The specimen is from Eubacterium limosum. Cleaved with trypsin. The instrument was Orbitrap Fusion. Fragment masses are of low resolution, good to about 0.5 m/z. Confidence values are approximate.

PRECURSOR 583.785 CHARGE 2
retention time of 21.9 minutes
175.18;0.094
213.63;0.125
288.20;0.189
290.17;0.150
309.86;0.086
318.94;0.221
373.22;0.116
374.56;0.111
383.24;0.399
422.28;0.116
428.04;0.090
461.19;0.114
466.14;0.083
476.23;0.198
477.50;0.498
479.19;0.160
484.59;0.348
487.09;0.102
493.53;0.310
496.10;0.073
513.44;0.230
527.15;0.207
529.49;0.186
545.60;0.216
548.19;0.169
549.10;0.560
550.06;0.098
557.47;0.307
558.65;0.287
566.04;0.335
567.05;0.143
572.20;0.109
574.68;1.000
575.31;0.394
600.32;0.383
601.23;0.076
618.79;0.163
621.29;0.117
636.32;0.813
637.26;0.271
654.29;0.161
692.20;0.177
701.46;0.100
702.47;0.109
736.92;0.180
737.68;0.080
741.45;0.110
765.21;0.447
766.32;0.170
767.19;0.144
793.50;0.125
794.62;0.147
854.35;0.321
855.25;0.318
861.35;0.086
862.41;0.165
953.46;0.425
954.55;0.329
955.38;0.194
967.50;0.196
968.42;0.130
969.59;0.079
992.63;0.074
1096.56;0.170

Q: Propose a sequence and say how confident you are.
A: GTFC[Carbamidomethyl]TSPQIR (99%)

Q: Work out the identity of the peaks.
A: y1 = 175.18, y4 = 513.44, y5 = 600.32, y6 = 701.46, b4 = 466.14, b6 = 654.29, b9 = 992.63, b6-18 = 636.32, b8-17 = 862.41, y2 or b3-18 = 288.20, y7 or b8-18 = 861.35, precursor-18^2+ = 574.68, y5 M+1 = 601.23, b6-18 M+1 = 637.26

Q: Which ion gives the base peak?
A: The identity of the m/z 574.68 peak is precursor-18^2+: the whole peptide after loss of water.